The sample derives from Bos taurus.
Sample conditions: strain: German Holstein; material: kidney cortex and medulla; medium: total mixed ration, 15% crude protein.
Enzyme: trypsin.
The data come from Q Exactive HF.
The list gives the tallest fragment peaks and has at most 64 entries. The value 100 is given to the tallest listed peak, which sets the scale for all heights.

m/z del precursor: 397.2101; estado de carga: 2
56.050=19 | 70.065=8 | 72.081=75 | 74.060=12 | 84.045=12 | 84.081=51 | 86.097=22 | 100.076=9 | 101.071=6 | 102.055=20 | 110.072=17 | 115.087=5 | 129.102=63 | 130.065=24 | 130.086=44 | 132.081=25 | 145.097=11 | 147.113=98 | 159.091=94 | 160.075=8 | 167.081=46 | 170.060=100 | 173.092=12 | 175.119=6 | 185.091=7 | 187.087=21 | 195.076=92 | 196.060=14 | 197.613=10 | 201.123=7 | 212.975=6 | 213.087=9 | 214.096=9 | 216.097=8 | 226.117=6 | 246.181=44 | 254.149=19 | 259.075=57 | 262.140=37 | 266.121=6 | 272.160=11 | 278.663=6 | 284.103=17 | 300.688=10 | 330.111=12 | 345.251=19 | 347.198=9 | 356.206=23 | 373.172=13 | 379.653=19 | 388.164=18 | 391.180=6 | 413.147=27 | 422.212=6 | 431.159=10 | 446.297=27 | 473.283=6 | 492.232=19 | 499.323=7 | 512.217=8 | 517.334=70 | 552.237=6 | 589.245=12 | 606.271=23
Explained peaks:
147.113 y1
72.081 immonium V
517.334 y5
129.102 y1-H2O
259.075 b2-H2O
84.081 immonium K-NH3
246.181 y2
130.086 y1-NH3
446.297 y4
102.055 a1
345.251 y3
254.149 internal ATV-H2O
74.060 immonium T
84.045 immonium E-H2O
330.111 b3-H2O
272.160 internal ATV
431.159 b4-H2O
213.087 b2-CH4SO
499.323 y5-H2O
Peptide call: EM[Oxidation]ATVVK 0.99
Molecular formula: C33H60N8O12S | Precursor error: +0.6 ppm | Bonds covered: 5 of 6 | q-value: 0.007 | Measured neutral mass: 792.406 Da | Order not shown by the fragments: E1-M2